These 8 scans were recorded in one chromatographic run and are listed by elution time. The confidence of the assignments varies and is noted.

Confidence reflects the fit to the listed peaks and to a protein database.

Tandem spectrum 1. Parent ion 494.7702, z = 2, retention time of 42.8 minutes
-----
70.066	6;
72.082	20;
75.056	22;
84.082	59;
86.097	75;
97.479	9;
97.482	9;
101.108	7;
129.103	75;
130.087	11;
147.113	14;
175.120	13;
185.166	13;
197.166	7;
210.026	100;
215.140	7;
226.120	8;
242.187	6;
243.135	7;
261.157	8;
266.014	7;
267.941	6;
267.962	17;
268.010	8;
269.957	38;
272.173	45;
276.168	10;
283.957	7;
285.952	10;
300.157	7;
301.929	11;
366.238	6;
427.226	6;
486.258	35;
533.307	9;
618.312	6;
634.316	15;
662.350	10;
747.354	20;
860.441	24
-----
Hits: {"KIEDLENK": "70%", "KLENLEDK": "20%"}
More than one sequence is compatible with the scan.
Assigned peaks (first sequence): 84.08 = K-NH3 immonium | 86.10 = L/I immonium | 101.11 = a1 | 129.10 = y1-H2O | 130.09 = y1-NH3 | 147.11 = y1 | 242.19 = b2 | 261.16 = y2 | 486.26 = b4 | 618.31 = y5 | 747.35 = y6 | 860.44 = y7

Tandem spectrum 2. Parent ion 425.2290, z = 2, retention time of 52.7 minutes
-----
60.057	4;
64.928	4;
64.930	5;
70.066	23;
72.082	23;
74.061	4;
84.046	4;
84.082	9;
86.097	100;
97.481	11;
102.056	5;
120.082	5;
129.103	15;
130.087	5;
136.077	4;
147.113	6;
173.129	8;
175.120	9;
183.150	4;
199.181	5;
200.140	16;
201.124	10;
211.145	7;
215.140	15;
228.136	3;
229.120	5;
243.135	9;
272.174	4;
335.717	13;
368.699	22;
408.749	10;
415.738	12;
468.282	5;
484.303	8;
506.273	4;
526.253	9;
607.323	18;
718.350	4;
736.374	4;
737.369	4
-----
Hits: {"IETSFPR": "80%"}
Assigned peaks: 70.07 = P immonium | 74.06 = T immonium | 84.05 = E-H2O immonium | 86.10 = L/I immonium | 102.06 = E immonium | 120.08 = F immonium | 175.12 = y1 | 215.14 = a2 | 243.14 = b2 | 272.17 = y2 | 506.27 = y4 | 607.32 = y5 | 718.35 = y6-H2O | 736.37 = y6

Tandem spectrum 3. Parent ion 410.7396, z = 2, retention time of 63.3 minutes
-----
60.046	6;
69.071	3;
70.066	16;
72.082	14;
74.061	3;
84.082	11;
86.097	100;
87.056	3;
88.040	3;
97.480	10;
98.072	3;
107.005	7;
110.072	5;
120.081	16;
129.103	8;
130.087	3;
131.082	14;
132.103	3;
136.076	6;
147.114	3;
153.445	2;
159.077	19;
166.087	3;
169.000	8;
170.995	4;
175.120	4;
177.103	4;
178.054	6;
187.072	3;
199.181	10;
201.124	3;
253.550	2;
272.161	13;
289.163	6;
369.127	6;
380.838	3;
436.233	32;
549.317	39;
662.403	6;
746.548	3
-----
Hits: {"SAILFGGR": "98%"}
Elemental formula: C37H61N11O10
Assigned peaks: 60.05 = a1 | 86.10 = L/I immonium | 120.08 = F immonium | 131.08 = a2 | 159.08 = b2 | 175.12 = y1 | 272.16 = b3 | 289.16 = y3 | 436.23 = y4 | 549.32 = y5 | 662.40 = y6

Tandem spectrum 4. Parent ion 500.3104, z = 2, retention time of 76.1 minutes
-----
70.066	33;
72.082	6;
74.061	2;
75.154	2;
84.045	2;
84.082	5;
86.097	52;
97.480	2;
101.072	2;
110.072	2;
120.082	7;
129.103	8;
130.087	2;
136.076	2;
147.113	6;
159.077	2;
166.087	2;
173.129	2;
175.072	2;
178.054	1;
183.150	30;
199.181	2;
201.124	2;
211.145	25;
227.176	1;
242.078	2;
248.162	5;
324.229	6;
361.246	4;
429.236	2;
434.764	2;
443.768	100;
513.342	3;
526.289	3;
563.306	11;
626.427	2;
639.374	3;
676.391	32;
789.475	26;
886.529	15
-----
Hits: {"IPLLSDITK": "99%"}
Elemental formula: C46H82N10O14
Assigned peaks: 70.07 = P immonium | 74.06 = T immonium | 84.08 = K-NH3 immonium | 86.10 = L/I immonium | 129.10 = y1-H2O | 130.09 = y1-NH3 | 147.11 = y1 | 173.13 = LS-CO internal | 183.15 = a2 | 199.18 = LL-CO internal | 201.12 = LS internal | 211.15 = b2 | 227.18 = LL internal | 248.16 = y2 | 324.23 = b3 | 361.25 = y3 | 429.24 = LLSD internal | 434.76 = y8-H2O²⁺ | 443.77 = y8²⁺ | 526.29 = PLLSD internal | 563.31 = y5 | 639.37 = b6 | 676.39 = y6 | 789.48 = y7 | 886.53 = y8

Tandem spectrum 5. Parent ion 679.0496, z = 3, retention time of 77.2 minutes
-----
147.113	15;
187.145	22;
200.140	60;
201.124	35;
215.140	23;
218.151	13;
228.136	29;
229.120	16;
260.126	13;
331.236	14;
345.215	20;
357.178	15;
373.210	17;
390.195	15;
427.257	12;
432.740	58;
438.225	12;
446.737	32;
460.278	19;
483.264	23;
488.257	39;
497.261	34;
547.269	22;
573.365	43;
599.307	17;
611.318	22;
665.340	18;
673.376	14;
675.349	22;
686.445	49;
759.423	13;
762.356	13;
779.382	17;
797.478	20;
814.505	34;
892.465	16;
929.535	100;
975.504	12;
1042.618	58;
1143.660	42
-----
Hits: {"NIKHN[Deamidated]GNLTLDQIIEIAK": "75%", "N[Deamidated]IKHNGNLTLDQIIEIAK": "10%"}
The peaks do not settle the modification site.
Assigned peaks (first sequence): 147.11 = y1 | 187.15 = LT-CO internal | 200.14 = a2 | 201.12 = y2-NH3 | 215.14 = LT internal | 218.15 = y2 | 228.14 = b2 | 229.12 = LD internal | 331.24 = y3 | 357.18 = LDQ internal | 390.20 = b7²⁺ | 427.26 = IEIA internal | 438.23 = b8-NH3²⁺ | 446.74 = b8²⁺ | 460.28 = y4 | 488.26 = b9-H2O²⁺ | 497.26 = b9²⁺ | 573.37 = y5 | 611.32 = b11²⁺ | 665.34 = b6 | 673.38 = precursor-NH3³⁺ | 675.35 = b12²⁺ | 686.45 = y6 | 762.36 = b7-NH3 | 779.38 = b7 | 797.48 = y7-NH3 | 814.51 = y7 | 892.47 = b8 | 929.54 = y8 | 975.50 = b9-H2O | 1042.62 = y9 | 1143.66 = y10

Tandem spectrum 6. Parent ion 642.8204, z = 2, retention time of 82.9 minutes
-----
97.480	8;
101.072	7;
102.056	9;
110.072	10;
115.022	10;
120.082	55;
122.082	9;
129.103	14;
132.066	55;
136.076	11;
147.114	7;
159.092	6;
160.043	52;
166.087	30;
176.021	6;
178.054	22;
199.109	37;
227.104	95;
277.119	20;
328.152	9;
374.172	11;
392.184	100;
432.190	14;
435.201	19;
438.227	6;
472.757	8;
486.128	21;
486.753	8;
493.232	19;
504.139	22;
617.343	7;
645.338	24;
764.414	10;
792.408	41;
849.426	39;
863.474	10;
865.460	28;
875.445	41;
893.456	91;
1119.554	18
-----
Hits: {"YRDPLFTPEF": "99%"}
Elemental formula: C62H85N13O17
Assigned peaks: 102.06 = E immonium | 120.08 = F immonium | 136.08 = Y immonium | 166.09 = y1 | 199.11 = TP internal | 227.10 = PE internal | 277.12 = y2-H2O | 328.15 = TPE internal | 374.17 = y3-H2O | 392.18 = y3 | 435.20 = b3 | 438.23 = b7-H2O²⁺ | 486.75 = b8-H2O²⁺ | 493.23 = y4 | 617.34 = a5 | 645.34 = b5 | 764.41 = a6 | 792.41 = b6 | 865.46 = a7 | 875.45 = b7-H2O | 893.46 = b7 | 1119.55 = b9

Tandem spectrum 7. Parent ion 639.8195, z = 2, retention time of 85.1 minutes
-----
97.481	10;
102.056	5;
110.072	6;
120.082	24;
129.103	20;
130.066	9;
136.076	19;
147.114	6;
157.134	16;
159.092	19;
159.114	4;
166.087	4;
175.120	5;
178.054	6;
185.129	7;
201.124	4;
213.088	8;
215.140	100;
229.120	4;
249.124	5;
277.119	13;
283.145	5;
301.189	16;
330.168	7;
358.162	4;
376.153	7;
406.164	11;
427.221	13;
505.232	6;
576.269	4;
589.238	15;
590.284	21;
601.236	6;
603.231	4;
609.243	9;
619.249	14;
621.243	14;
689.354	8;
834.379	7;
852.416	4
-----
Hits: {"AIFEEVYPDPV": "99%"}
Elemental formula: C61H87N11O19
Assigned peaks: 102.06 = E immonium | 120.08 = F immonium | 136.08 = Y immonium | 157.13 = a2 | 185.13 = b2 | 201.12 = EV-CO internal | 213.09 = PD internal | 215.14 = y2 | 229.12 = EV internal | 249.12 = FE-CO internal | 277.12 = FE internal | 330.17 = y3 | 358.16 = EEV internal | 376.15 = YPD internal | 406.16 = FEE internal | 427.22 = y4 | 505.23 = FEEV internal | 590.28 = b5 | 689.35 = b6 | 852.42 = b7

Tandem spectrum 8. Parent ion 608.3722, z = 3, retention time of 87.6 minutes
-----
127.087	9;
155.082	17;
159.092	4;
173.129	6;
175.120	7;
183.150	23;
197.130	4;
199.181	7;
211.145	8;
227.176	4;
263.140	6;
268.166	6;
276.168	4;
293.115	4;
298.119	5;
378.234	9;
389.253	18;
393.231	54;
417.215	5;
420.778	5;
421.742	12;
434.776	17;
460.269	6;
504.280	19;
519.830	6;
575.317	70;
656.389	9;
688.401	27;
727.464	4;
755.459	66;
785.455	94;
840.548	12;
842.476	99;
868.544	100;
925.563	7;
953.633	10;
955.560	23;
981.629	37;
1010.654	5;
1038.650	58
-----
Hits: {"GFVRPVVLLGPIADITR": "99%"}
Elemental formula: C85H143N23O21
Assigned peaks: 127.09 = GP-CO internal | 155.08 = GP internal | 175.12 = y1 | 183.15 = PI-CO internal | 197.13 = PV internal | 199.18 = LL-CO internal | 211.15 = PI internal | 227.18 = LL internal | 268.17 = LGP internal | 276.17 = y2 | 378.23 = b7²⁺ | 389.25 = y3 | 393.23 = y7²⁺ | 421.74 = y8²⁺ | 434.78 = b8²⁺ | 460.27 = b4 | 504.28 = y4 | 519.83 = b10²⁺ | 575.32 = y5 | 656.39 = b6 | 688.40 = y6 | 727.46 = a7 | 755.46 = b7 | 785.46 = y7 | 840.55 = a8 | 842.48 = y8 | 868.54 = b8 | 953.63 = a9 | 955.56 = y9 | 981.63 = b9 | 1010.65 = a10 | 1038.65 = b10

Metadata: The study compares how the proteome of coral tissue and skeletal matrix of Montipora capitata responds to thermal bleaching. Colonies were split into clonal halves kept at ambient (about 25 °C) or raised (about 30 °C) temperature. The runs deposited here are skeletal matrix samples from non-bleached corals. The digesting enzyme was trypsin. The fragmentation method was HCD, and the measurements were made on Q Exactive.